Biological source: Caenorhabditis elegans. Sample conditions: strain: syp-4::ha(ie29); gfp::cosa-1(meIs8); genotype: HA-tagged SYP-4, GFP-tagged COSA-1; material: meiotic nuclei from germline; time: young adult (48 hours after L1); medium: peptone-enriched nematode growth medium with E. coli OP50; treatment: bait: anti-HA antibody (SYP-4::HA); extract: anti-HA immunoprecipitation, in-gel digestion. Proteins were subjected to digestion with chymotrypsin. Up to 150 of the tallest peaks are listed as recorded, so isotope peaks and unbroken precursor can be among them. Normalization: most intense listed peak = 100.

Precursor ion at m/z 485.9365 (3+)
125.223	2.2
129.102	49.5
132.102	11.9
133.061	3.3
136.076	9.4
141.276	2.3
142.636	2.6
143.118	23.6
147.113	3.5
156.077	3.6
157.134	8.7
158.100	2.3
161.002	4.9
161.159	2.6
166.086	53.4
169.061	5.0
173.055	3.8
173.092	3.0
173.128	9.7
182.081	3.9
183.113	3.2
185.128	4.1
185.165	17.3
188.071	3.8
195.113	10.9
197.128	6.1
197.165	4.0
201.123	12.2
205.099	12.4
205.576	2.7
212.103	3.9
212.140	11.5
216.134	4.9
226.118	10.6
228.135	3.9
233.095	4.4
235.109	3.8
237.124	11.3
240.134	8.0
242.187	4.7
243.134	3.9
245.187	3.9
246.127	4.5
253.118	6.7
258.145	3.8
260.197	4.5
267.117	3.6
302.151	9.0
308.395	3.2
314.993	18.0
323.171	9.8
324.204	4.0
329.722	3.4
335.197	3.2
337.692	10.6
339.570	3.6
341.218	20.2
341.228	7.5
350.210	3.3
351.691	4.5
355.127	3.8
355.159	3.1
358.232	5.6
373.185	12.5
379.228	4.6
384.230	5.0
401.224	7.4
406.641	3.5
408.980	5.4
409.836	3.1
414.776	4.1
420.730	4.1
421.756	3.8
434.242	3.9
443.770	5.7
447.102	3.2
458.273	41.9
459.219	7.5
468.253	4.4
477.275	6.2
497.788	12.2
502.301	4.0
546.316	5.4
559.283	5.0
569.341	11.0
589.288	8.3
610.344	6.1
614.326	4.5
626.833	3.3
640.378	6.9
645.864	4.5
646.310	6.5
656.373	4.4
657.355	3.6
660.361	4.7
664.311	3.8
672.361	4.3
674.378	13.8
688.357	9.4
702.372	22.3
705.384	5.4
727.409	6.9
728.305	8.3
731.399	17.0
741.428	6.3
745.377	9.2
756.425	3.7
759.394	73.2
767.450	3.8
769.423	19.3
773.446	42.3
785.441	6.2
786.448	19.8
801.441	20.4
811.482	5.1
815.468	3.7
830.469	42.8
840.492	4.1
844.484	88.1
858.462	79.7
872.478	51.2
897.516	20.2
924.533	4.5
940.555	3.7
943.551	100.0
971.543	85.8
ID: AIRVEAEKPPQAF (0.90)
Modified residues: none | Molecular formula: C66H106N18O19 | Precursor mass error: -0.3 ppm | Share of listed intensity explained: 13% | Taxon: Caenorhabditis elegans
Peak identities: 166.086 y1, 237.124 y2, 559.283 y5, 185.128 b2, 341.228 b3, 569.341 b5, 640.378 b6, 769.423 b7, 897.516 b8, 497.788 b9²⁺, 546.316 b10²⁺, 610.344 b11²⁺, 645.864 b12²⁺, 324.204 b3-NH3, 212.140 b4-NH3²⁺, 157.134 a2, 741.428 a7